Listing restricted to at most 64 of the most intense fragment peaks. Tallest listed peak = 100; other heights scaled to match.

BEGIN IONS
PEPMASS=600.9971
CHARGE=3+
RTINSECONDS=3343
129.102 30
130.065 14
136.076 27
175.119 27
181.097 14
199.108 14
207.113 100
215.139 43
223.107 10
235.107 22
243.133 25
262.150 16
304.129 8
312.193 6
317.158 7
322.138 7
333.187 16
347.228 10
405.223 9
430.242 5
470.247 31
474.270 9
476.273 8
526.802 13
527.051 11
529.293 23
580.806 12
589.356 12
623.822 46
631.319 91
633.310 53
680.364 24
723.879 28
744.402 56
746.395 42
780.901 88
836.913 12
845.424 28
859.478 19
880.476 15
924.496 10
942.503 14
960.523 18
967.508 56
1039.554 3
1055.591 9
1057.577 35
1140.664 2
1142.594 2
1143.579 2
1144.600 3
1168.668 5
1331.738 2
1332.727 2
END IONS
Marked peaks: immonium Y (136.076); y1 (175.119); int TP-H2O (181.097); int TP (199.108); int TL (215.139); int EI (243.133); int IPT (312.193); y5++ (317.158); y3 (333.187); b3 (405.223); y7++ (430.242); y4 (470.247); y9++ (529.293); b5 (631.319); y5 (633.310); b6 (744.402); y6 (746.395); y7 (859.478); b8-H2O (924.496); b8 (942.503); y8 (960.523); b9 (1055.591); y9 (1057.577); b10 (1168.668); b11 (1331.738)
Best candidate: RFTPEIPTLLYHGTR - 99%
Modifications: none
Chemical formula: C83H129N23O22
Theoretical neutral mass: 1799.9683 Da
Precursor error: +0.7 ppm
Intensity explained: 50%
Cleavages seen: 10 of 14
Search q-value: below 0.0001
Measured neutral mass: 1799.969 Da

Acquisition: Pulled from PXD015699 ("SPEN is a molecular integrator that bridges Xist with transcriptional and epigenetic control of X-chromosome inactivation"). The sample was sourced from Mus musculus. Conditions of this sample: material: nuclear extract; extract: GFP-trap immunoprecipitate. Digested with trypsin. Spectra from Q Exactive HF-X, fragmentation method HCD.